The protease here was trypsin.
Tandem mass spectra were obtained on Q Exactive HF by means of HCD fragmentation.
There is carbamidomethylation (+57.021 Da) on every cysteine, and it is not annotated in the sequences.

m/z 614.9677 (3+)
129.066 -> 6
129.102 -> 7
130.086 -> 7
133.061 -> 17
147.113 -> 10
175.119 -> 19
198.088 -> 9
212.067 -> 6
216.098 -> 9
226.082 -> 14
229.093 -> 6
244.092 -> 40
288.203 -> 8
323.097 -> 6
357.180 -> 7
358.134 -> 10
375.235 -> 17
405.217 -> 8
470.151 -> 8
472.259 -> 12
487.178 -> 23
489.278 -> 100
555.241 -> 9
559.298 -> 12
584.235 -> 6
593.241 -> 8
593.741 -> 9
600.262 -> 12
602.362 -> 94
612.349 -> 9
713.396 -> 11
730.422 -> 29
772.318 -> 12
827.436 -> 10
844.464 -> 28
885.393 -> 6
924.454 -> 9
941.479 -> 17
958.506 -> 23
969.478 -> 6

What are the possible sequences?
{"DQNEIDGLNNQINSLR": 0.99}

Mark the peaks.
| m/z | ion |
|---|---|
| 175.119 | y1 |
| 216.098 | a2 |
| 226.082 | b2-H2O |
| 229.093 | NN internal |
| 244.092 | b2 |
| 288.203 | y2 |
| 357.180 | NEI internal |
| 358.134 | b3 |
| 375.235 | y3 |
| 470.151 | b4-NH3 |
| 487.178 | b4 |
| 489.278 | y4 |
| 600.262 | b5 |
| 602.362 | y5 |
| 713.396 | y6-NH3 |
| 730.422 | y6 |
| 827.436 | y7-NH3 |
| 844.464 | y7 |
| 885.393 | b8 |
| 941.479 | y8-NH3 |
| 958.506 | y8 |

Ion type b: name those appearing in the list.
b2, b3, b4, b5 and b8.

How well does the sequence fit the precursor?
m/z (calc) = 614.9695; error = -3.0 ppm.